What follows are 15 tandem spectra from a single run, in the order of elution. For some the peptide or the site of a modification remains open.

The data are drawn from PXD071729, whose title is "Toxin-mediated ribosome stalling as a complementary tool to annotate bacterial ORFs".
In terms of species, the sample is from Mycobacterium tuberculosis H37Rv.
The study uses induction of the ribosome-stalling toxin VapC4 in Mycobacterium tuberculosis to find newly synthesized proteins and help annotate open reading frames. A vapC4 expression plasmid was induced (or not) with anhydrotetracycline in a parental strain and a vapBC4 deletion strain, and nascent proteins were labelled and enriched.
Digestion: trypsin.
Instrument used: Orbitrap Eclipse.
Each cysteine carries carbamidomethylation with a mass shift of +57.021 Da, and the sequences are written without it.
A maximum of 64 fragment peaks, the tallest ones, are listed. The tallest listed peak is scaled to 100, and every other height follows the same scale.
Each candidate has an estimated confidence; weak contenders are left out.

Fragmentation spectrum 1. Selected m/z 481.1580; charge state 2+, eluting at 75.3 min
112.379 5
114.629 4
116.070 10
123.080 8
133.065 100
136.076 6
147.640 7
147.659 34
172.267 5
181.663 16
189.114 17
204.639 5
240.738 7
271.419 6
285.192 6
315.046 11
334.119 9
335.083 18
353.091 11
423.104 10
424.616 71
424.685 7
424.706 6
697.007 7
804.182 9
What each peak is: -
Ranked matches: unknown

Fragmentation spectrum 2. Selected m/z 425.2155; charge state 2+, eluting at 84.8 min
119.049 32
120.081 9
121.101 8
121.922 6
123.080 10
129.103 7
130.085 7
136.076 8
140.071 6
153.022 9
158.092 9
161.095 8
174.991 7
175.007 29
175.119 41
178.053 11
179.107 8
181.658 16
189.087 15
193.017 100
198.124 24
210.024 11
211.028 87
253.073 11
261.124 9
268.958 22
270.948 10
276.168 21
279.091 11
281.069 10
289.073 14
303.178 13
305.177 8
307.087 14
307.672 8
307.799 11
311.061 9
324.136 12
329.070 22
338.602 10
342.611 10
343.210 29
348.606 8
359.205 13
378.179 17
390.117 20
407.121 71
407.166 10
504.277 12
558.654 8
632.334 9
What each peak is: -
Ranked matches: unknown

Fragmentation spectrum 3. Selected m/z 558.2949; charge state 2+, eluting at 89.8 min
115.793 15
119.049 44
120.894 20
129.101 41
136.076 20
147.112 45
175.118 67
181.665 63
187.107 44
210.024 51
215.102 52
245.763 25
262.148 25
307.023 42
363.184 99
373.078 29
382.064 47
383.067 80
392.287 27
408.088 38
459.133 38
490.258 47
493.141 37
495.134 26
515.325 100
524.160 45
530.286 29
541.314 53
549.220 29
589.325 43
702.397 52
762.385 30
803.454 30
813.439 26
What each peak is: -
Ranked matches: no confident match

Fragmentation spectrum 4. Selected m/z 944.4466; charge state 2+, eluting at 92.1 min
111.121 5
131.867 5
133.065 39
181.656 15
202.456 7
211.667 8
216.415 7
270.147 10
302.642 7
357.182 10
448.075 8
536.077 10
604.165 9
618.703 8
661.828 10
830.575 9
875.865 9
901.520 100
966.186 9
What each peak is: -
Ranked matches: none found

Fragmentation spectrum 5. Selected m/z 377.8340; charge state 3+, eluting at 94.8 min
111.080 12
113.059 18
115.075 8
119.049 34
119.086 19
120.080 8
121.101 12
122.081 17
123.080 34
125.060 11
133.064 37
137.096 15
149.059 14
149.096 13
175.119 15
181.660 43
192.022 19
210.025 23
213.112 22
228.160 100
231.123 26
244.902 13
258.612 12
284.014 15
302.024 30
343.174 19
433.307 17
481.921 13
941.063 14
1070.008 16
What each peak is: -
Ranked matches: not identified

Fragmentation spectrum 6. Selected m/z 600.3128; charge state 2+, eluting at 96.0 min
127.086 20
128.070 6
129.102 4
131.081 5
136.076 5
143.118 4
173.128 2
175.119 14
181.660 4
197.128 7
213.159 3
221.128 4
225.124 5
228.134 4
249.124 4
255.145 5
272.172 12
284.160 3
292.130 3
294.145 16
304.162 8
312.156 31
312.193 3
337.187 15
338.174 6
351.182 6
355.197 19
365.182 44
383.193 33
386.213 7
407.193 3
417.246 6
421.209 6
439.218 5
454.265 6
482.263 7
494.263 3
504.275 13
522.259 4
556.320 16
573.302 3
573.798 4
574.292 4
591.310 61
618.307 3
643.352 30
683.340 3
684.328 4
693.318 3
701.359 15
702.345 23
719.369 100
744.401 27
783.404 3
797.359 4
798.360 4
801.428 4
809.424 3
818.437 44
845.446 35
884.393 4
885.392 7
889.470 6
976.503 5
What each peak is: -
Ranked matches: no peptide assigned

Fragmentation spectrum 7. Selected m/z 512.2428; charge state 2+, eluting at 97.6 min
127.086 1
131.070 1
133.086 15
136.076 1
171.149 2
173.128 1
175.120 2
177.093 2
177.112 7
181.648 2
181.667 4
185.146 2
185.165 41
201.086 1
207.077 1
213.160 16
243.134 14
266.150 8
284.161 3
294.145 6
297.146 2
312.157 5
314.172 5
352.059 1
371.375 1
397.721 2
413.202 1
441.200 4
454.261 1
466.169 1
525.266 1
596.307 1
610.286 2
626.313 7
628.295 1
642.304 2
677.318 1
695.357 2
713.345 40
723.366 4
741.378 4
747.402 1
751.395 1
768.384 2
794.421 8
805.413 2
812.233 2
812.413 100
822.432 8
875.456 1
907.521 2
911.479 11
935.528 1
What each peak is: -
Ranked matches: not identified

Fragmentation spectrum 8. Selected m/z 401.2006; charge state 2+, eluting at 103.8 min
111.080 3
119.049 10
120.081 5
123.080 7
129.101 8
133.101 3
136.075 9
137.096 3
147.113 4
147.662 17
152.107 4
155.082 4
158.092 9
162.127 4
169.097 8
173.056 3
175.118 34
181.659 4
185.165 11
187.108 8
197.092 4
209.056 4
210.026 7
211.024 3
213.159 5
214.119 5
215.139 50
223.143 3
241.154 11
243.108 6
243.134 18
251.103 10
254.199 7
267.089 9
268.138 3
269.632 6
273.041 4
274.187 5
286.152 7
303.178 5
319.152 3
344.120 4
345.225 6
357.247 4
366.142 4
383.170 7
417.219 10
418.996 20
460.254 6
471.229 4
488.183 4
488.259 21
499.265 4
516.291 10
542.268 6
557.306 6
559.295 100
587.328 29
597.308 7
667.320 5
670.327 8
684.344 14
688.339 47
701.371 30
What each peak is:
ion	m/z
y1	175.118
y1-NH3	158.092
y5	557.306
y3	345.225
y4	460.254
y2	274.187
Ranked matches:
  [Acetyl]-MAPDAVR | leaning
  ENPDAVR selected as M+1 | doubtful
Another sequence also explains some of the peaks.
Probably co-isolated: LEAANQR [z=2] - b2 243.134, y2 303.178, y3 417.219, y4 488.259, y5 559.295, y6 688.339

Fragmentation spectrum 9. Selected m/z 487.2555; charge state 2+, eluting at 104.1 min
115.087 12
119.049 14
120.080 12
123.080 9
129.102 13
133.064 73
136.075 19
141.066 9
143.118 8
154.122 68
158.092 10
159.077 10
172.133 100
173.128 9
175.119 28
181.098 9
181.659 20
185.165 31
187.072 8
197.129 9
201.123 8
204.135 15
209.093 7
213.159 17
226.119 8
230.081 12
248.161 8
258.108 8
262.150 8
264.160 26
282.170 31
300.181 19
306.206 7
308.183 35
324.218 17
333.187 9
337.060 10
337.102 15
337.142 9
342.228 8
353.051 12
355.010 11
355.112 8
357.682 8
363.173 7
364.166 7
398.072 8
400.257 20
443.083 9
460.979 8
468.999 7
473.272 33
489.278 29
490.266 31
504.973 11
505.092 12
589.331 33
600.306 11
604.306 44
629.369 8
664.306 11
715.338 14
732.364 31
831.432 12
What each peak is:
ion	m/z
y6	604.306
y7	732.364
y5	489.278
y1	175.119
y7-NH3	715.338
a2	115.087
y8	831.432
y1-NH3	158.092
y3	333.187
y7-H2O²⁺	357.682
y2	262.150
Ranked matches:
  AAVQDGVASR | fairly confident
Formula: C39H68N14O15
Monoisotopic mass: 972.4989 Da
Intensity explained: 18%
Source protein: Putative malate oxidoreductase [NAD] (mez, P9WK25)

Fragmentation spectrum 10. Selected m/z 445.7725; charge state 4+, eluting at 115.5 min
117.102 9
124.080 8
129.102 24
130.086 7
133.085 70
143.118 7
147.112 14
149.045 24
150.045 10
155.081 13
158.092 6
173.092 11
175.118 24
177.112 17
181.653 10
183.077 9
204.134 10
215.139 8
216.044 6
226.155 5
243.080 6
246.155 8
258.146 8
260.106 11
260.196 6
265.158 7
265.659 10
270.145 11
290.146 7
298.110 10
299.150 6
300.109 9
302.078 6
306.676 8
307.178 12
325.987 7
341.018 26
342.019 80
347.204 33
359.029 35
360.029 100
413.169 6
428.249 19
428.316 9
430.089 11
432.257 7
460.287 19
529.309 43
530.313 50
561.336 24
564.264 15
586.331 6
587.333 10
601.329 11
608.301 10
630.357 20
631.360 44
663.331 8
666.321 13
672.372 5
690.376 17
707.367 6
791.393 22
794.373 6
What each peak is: -
Ranked matches: unknown

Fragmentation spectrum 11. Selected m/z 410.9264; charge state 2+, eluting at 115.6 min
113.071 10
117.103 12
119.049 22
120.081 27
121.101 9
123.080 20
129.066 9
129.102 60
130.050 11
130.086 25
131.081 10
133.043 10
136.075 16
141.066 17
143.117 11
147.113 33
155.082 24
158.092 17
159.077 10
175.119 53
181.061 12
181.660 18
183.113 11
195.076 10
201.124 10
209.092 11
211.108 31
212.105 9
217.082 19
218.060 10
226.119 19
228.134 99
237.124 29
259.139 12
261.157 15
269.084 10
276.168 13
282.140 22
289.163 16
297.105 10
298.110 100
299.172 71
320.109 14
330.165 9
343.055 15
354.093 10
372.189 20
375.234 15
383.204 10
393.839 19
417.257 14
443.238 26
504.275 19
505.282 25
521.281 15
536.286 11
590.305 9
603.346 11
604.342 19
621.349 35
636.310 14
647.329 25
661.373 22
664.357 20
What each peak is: -
Ranked matches: none found

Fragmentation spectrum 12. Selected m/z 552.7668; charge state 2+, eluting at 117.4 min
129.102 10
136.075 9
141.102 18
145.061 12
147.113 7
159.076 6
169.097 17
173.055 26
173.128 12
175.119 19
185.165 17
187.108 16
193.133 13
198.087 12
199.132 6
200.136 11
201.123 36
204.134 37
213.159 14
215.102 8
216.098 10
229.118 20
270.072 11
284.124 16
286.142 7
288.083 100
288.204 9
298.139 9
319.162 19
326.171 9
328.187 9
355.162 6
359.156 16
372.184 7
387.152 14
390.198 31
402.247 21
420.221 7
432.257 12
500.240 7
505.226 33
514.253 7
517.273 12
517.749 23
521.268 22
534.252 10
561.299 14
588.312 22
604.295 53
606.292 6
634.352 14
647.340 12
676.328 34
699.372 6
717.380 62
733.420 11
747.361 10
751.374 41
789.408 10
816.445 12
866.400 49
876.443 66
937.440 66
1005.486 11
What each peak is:
ion	m/z
b3	288.083
y7	717.380
y6	604.295
y2	204.134
y5	505.226
y4	390.198
b2	173.055
y3	319.162
a4	359.156
y2-NH3	187.108
b4	387.152
y8	816.445
a2	145.061
b3-H2O	270.072
y1-H2O	129.102
DVL internal	328.187
y4-H2O	372.184
b5	500.240
VDA internal	286.142
y1	147.113
y7-H2O	699.372
Ranked matches:
  DGDVLVDADGK selected as M+1 | fairly confident
Formula: C45H74N12O20
Monoisotopic mass: 1102.5142 Da
Intensity explained: 39%
Probably co-isolated: APADYADLNR [z=2] - b2 169.097, y1 175.119, b4 355.162, y3 402.247, y4 517.273, y5 588.312, y6 751.374, y7 866.400, y8 937.440

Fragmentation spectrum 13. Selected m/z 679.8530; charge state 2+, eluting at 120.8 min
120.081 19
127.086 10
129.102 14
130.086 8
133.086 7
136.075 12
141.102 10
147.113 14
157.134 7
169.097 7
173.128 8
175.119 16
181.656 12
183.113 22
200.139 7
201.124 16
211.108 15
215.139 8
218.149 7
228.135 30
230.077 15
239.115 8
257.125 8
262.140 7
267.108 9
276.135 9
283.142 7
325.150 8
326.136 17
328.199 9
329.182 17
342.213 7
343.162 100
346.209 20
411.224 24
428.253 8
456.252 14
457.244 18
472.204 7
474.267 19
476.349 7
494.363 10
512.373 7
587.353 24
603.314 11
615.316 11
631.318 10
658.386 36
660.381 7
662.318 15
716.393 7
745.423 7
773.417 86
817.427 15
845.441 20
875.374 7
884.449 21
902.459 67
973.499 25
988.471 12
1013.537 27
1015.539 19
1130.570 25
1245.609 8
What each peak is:
ion	m/z
y7	773.417
y8	902.459
y9	973.499
y8-H2O	884.449
y4	474.267
b4	457.244
y1	175.119
y4-H2O	456.252
y5	603.314
Ranked matches:
  [Acetyl]-MLVAEAVELADR | fairly confident
Formula: C58H99N15O20S
Monoisotopic mass: 1357.6912 Da
Intensity explained: 26%
Source protein: Geranylgeranyl pyrophosphate synthetase (idsA2, A0A0T9C735)
Probably co-isolated: LNDLEDALQQAK [z=2] - y1 147.113, y2 218.149, b2 228.135, b3 343.162, y3 346.209, y5 587.353, y6 658.386, y9 1015.539, y10 1130.570

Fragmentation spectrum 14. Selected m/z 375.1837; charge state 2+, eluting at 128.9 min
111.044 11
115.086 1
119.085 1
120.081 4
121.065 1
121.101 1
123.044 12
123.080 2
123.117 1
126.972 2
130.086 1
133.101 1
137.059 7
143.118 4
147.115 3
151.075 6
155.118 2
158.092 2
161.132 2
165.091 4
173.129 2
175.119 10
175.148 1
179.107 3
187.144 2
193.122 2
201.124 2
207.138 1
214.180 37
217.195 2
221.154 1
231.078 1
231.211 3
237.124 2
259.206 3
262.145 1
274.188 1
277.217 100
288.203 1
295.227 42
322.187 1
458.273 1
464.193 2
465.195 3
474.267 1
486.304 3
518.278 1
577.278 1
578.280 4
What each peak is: -
Ranked matches: none found

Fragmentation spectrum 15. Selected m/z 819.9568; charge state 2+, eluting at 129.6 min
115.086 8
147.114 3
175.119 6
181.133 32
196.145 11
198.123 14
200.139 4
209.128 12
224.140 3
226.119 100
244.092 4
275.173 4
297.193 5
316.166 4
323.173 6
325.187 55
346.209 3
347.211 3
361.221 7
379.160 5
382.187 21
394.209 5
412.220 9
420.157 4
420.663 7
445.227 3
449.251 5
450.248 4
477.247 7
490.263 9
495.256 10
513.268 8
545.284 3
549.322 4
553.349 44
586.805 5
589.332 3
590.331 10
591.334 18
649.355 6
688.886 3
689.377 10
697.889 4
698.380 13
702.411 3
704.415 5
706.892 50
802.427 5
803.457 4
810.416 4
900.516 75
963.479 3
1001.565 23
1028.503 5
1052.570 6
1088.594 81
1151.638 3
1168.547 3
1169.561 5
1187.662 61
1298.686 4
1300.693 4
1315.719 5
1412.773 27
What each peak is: -
Ranked matches: unknown